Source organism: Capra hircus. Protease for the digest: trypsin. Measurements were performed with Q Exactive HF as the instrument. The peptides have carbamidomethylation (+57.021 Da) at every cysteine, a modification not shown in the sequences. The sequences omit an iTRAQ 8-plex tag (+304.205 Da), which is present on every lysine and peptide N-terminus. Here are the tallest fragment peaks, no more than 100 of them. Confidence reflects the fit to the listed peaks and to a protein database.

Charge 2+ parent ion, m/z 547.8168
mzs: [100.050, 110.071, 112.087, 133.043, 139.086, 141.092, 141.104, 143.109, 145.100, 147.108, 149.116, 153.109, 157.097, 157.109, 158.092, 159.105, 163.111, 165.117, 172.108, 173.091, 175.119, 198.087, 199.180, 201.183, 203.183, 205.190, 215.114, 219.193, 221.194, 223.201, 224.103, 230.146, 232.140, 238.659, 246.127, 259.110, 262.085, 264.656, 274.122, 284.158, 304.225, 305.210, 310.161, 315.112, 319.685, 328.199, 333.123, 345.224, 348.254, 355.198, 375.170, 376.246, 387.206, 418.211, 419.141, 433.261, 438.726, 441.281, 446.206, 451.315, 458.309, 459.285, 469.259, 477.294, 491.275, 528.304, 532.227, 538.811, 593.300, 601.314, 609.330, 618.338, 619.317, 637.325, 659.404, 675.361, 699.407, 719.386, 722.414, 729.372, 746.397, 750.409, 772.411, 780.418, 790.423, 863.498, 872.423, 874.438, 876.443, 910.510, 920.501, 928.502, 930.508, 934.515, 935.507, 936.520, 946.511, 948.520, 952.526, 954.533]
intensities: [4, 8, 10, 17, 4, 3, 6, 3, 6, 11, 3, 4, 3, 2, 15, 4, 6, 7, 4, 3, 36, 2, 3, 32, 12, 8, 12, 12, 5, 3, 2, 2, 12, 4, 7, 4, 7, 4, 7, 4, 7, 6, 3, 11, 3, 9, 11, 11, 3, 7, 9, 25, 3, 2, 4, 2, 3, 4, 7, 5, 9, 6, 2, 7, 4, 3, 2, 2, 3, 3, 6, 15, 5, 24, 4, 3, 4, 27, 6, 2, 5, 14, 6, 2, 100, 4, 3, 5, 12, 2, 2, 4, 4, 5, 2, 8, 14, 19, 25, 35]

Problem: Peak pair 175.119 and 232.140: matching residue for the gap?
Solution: The spacing of 57.021 matches glycine (G), whose residue mass is 57.021.

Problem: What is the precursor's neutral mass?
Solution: Subtract 1.00728 from the m/z and multiply the result by 2: 1093.619 Da.

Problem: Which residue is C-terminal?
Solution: Residue: arginine (R).

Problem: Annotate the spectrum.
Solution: {"175.119": "y1 +R", "232.140": "y2 +G", "345.224": "y3 +L", "458.309": "y4 +L", "618.338": "y5 +C", "719.386": "y6 +T", "376.246": "b1 +A", "477.294": "b2 +T", "637.325": "b3 +C", "750.409": "b4 +L", "863.498": "b5 +L", "157.109": "y1-H2O", "158.092": "y1-NH3", "215.114": "y2-NH3", "328.199": "y3-NH3", "441.281": "y4-NH3", "601.314": "y5-NH3", "459.285": "b2-H2O", "619.317": "b3-H2O", "348.254": "a1", "609.330": "a3", "722.414": "a4", "538.811": "precursor-H2O++", "375.170": "internal TCL", "387.206": "internal CLL", "112.087": "immonium R-NH3", "133.043": "immonium C(cam)", "305.210": "cleaved tag"}

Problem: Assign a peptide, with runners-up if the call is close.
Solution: {"ATCLLGR": "99%"}

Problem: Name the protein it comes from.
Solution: Follistatin (FST, A0A452EXF6), residues 223 to 229; it is shared, with other genes numbering 3.

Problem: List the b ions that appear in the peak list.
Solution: b1, b2, b3, b4 and b5.

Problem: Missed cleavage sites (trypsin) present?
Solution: None.

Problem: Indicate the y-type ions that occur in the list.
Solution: y1, y2, y3, y4, y5 and y6.